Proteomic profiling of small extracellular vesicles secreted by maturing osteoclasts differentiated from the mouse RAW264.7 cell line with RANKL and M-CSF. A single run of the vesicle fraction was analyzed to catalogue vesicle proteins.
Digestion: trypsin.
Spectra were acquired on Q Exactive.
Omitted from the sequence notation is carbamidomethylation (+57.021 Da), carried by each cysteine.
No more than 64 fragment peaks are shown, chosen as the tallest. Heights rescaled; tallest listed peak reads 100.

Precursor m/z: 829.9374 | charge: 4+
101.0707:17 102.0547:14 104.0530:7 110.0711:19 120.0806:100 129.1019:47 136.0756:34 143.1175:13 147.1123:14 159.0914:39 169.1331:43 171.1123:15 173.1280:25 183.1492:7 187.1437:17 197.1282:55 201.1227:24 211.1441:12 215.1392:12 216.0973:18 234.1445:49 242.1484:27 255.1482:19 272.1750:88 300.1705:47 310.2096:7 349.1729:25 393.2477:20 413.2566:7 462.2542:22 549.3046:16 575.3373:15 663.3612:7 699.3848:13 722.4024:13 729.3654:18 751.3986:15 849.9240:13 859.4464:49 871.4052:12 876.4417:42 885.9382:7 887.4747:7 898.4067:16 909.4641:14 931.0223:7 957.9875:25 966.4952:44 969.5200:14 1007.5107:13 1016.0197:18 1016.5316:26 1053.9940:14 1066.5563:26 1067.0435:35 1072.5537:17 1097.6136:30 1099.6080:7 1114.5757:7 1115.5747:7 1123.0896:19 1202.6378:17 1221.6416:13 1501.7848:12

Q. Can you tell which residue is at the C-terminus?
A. Lysine, symbol K.

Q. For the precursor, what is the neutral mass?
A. Computed: 3315.720 Da. Method: (m/z − 1.00728) × 4.

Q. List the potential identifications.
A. WILQMGFPVITVNTNTGEISQKHFLLDSK - confident

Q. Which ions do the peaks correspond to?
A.
* 101.0707 = Q immonium
* 102.0547 = E immonium
* 104.0530 = M immonium
* 110.0711 = H immonium
* 120.0806 = F immonium
* 129.1019 = y1-H2O
* 147.1123 = y1
* 159.0914 = W immonium
* 169.1331 = internal PV-CO
* 173.1280 = internal TV-CO
* 187.1437 = internal IT-CO
* 197.1282 = internal PV
* 201.1227 = internal TV
* 215.1392 = internal IT
* 216.0973 = internal NT
* 234.1445 = y2
* 242.1484 = internal LQ
* 272.1750 = a2
* 300.1705 = b2
* 310.2096 = internal PVI
* 349.1729 = y3
* 413.2566 = b3
* 462.2542 = y4
* 549.3046 = y9-H2O^2
* 575.3373 = y5
* 722.4024 = y6
* 729.3654 = b6
* 751.3986 = y13^2
* 876.4417 = b7
* 909.4641 = y16^2
* 957.9875 = y17-NH3^2
* 966.4952 = y17^2
* 1007.5107 = y18-NH3^2
* 1016.0197 = y18^2
* 1066.5563 = y19^2
* 1072.5537 = b9
* 1097.6136 = y9-H2O
* 1114.5757 = y20-NH3^2
* 1123.0896 = y20^2
* 1202.6378 = y10
* 1501.7848 = y13

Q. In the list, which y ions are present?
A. y1, y2, y3, y4, y5, y6, y10, y13, y16, y17, y18, y19 and y20.

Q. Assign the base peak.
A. For m/z 120.0806, the assignment is F immonium: the immonium ion of phenylalanine.

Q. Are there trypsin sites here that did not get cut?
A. n = 1; after K22.